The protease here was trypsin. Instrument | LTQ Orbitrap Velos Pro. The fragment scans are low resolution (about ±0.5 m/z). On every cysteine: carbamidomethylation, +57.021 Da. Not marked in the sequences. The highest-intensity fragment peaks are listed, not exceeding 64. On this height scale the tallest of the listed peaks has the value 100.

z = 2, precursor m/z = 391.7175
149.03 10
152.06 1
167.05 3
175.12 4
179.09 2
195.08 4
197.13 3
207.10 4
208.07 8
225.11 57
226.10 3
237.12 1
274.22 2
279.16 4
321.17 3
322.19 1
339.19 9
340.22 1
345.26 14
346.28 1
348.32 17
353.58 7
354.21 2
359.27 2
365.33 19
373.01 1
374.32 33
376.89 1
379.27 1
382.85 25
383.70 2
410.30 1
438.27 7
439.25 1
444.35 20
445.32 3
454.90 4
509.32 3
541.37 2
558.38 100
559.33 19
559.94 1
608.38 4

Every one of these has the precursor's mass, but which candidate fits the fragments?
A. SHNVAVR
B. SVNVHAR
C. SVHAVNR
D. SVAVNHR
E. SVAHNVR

A. Matched b and y ion counts: 11 for A, 4 for B, 3 for C, 3 for D and 5 for E.

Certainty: 99%
Fragment matches:
558.38 y5+
225.11 b2+
382.85 parent-H2O++
444.35 y4+
559.33 y5+ 13C
348.32 y6++
345.26 y3+
339.19 b3+
208.07 b2-NH3+
438.27 b4+
608.38 b6+
175.12 y1+
207.10 b2-H2O+
445.32 y4+ 13C
321.17 b3-H2O+
509.32 b5+
197.13 a2+
274.22 y2+
439.25 b4+ 13C